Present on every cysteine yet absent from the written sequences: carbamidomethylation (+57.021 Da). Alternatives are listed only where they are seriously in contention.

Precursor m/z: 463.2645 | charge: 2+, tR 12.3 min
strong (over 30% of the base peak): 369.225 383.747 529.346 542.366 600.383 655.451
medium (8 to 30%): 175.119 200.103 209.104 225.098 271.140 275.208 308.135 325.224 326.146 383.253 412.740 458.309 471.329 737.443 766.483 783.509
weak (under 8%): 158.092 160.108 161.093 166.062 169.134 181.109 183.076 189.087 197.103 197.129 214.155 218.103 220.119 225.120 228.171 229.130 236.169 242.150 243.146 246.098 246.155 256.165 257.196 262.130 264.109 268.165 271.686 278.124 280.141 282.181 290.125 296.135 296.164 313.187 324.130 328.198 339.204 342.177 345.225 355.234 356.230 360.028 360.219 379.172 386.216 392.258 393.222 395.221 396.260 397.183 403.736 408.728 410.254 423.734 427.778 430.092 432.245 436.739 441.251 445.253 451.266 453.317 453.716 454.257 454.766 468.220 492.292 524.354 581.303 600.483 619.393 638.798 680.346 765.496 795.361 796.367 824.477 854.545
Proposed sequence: TSHAAIVAR
How sure: high, 99%
PTMs: none
Formula: C39H68N14O12
Protein: Phosphoenolpyruvate synthase (ppsA, O67899)
Residues: 431-439
Measured neutral mass: 924.514 Da
Residues whose order the peaks leave open: none
Peak identities: y1 at 175.119; y2 at 246.155; y3 at 345.225; y4 at 458.309; y5 at 529.346; y6 at 600.383; y7 at 737.443; y7²⁺ at 369.225; y8 at 824.477; y8²⁺ at 412.740; b2 at 189.087; b3 at 326.146; b4 at 397.183; b5 at 468.220; b6 at 581.303; y1-NH3 at 158.092; y2-NH3 at 229.130; y3-NH3 at 328.198; y8-H2O²⁺ at 403.736; b3-H2O at 308.135; b4-H2O at 379.172; a2 at 161.093; p-H2O²⁺ at 454.257; int(HA-CO) at 181.109; int(SH-CO) at 197.103; int(HA) at 209.104; int(SH) at 225.098; int(AAI) at 256.165; int(SHA-H2O) at 278.124; int(HAA) at 280.141; int(SHA) at 296.135; int(AAIV) at 355.234; int(HAAI) at 393.222
Probable co-eluting peptide: AAQIAPVKK/2 at m/z 463.29, with b3 at 271.140; y2 at 275.208; y4 at 471.329; y5 at 542.366; y6 at 655.451; y7 at 783.509; y8 at 854.545

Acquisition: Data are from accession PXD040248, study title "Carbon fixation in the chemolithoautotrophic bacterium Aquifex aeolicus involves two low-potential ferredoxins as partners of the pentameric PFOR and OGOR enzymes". Taxon: Aquifex aeolicus. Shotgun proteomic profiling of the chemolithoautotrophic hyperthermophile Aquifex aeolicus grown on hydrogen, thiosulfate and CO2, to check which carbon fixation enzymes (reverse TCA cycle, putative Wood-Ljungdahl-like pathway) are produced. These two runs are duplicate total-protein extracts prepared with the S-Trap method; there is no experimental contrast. Conditions of this sample: strain: VF5; material: cells; medium: SME mineral medium with H2/CO2 and thiosulfate; time: late exponential phase; extract: soluble fraction. The digesting enzyme was trypsin. Spectra were acquired by HCD fragmentation; the instrument was Q Exactive.